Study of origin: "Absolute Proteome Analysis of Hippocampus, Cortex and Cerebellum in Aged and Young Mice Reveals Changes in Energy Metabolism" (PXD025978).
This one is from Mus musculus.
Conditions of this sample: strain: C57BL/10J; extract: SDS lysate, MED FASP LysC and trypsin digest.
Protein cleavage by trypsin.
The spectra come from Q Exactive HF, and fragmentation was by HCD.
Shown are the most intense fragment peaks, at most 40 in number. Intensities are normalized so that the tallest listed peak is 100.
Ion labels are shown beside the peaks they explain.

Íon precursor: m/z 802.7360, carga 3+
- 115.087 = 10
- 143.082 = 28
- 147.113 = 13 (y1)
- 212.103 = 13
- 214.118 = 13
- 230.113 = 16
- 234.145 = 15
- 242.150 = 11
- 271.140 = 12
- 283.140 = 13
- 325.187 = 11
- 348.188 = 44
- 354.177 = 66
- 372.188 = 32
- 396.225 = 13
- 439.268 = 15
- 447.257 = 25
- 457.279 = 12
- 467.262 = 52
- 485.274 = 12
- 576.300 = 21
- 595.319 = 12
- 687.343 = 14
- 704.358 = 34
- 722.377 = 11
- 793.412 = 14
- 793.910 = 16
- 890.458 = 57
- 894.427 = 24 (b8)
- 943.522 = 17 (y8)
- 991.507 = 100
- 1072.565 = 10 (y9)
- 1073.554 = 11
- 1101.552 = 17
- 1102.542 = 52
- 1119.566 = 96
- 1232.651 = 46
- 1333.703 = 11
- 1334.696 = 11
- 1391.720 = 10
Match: GCTPHRELPTGGQEGEQLQLQK
Assignment confidence: low